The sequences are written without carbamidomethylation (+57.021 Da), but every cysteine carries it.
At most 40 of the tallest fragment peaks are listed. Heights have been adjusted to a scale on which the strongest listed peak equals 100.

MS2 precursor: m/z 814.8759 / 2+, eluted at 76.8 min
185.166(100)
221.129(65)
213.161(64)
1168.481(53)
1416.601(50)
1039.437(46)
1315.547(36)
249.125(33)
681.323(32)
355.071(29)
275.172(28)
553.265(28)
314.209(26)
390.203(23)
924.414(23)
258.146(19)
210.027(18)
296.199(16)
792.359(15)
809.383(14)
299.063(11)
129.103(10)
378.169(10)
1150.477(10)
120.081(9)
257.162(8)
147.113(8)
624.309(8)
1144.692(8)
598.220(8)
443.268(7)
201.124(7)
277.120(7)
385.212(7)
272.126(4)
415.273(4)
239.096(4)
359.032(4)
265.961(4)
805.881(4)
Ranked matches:
1) LVTFEDDQGAYDQK	99%
Mods: none; Chemical formula: C71H105N17O27; Calculated mass: 1627.7366 Da; Share of listed intensity explained: 88%; Cleavages seen: 12 of 13; Order taken from the database: L1-V2
Labelled peaks: 120.081 (imm F), 129.103 (y1-H2O), 147.113 (y1), 185.166 (a2), 201.124 (VT internal), 213.161 (b2), 221.129 (TF-CO internal), 249.125 (TF internal), 257.162 (y2-H2O), 258.146 (y2-NH3), 275.172 (y2), 277.120 (FE internal), 296.199 (b3-H2O), 314.209 (b3), 378.169 (TFE internal), 390.203 (y3), 443.268 (b4-H2O), 553.265 (y4), 624.309 (y5), 681.323 (y6), 792.359 (y7-NH3), 805.881 (precursor-H2O²⁺), 809.383 (y7), 924.414 (y8), 1039.437 (y9), 1150.477 (y10-H2O), 1168.481 (y10), 1315.547 (y11), 1416.601 (y12)

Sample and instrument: The proteins had been digested by trypsin. Measured on Q Exactive.